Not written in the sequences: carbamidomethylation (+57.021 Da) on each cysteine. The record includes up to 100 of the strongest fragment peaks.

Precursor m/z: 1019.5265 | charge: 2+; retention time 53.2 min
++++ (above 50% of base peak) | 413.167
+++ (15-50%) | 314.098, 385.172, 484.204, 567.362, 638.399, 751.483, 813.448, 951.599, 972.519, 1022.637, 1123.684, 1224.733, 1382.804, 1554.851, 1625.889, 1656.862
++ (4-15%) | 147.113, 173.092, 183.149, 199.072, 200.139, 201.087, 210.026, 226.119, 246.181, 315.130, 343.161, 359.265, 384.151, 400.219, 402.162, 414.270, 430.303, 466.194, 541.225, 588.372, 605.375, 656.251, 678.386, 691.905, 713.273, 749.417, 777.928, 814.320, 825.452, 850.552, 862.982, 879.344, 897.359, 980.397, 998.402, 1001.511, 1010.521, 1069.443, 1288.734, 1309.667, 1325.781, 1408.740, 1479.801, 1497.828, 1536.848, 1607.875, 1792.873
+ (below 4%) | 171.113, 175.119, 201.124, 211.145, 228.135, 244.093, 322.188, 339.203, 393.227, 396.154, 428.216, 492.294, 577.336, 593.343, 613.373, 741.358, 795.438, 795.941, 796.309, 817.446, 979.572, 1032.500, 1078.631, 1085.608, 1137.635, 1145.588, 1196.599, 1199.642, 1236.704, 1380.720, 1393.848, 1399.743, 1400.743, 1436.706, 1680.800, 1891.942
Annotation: 147.11 y1, 171.11 internal VA, 173.09 internal TA, 199.07 b2, 201.12 internal TV, 228.14 internal VAG, 244.09 internal AGD, 246.18 y2, 314.10 b3, 322.19 internal LAH, 343.16 internal DVAG, 359.27 y3, 385.17 a4, 393.23 internal LAHA, 413.17 b4, 430.30 y4, 466.19 b5-H2O, 484.20 b5, 541.23 b6, 567.36 y5, 638.40 y6, 656.25 b7, 691.91 y14^2, 713.27 b8, 749.42 y15^2, 751.48 y7, 777.93 y16^2, 796.31 b9-H2O, 813.45 y17^2, 814.32 b9, 850.55 y8, 862.98 y18^2, 897.36 b10-H2O, 951.60 y9, 998.40 b11-H2O, 1010.52 parent-H2O^2, 1022.64 y10, 1069.44 b12-H2O, 1123.68 y11, 1224.73 y12, 1325.78 y13, 1382.80 y14, 1497.83 y15, 1536.85 y16-H2O, 1554.85 y16, 1607.88 y17-H2O, 1625.89 y17, 1792.87 b19, 1891.94 b20
Peptide matches:
  TN[-17.0265]DVAGDGTTTATVLAHAIVK - 0.75

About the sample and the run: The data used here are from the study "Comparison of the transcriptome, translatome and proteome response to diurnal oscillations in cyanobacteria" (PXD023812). The sample derives from Synechocystis sp. PCC 6803 substr. GT-I. Recorded for this sample: strain: PCC 6803 substrain GT-I; material: cells; medium: BG-11; setting: turbidostat photobioreactor, artificial day-night light regime, 7% CO2. The sample was digested using trypsin. How were the spectra acquired? On Q Exactive HF, using HCD.